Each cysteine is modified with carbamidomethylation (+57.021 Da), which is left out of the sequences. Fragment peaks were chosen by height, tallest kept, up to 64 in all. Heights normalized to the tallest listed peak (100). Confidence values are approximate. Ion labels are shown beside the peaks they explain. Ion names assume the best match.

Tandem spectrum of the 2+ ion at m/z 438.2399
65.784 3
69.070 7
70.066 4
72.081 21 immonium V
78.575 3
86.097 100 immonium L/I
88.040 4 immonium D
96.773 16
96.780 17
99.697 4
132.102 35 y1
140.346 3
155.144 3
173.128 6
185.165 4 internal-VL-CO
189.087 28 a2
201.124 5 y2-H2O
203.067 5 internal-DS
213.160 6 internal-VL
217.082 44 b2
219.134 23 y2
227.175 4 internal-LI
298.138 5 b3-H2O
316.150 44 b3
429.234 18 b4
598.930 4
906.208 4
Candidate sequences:
1) SEVLIDSI 98%
Modified residues: none | Molecular formula: C38H66N8O15 | Calculated monoisotopic mass: 874.4648 Da | Precursor mass error: +0.6 ppm | Explained intensity: 83% | Bonds covered: 5 of 7 | Observed mass: 874.465 Da | Residues whose order the peaks leave open: S1-E2, I5-D6

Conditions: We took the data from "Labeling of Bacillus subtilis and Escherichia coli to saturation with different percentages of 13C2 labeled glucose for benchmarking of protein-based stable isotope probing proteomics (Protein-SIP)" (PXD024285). The study's record names Escherichia coli and Bacillus subtilis subsp. subtilis 6051-HGW. Recorded for this sample: strain: ATCC 6051; material: cells; medium: Bacillus minimal medium with glucose; treatment: glucose-2-13C labeling; dose: 0% 13C2 glucose (natural abundance). The digestion used trypsin. How were the spectra acquired? On Q Exactive Plus, using HCD.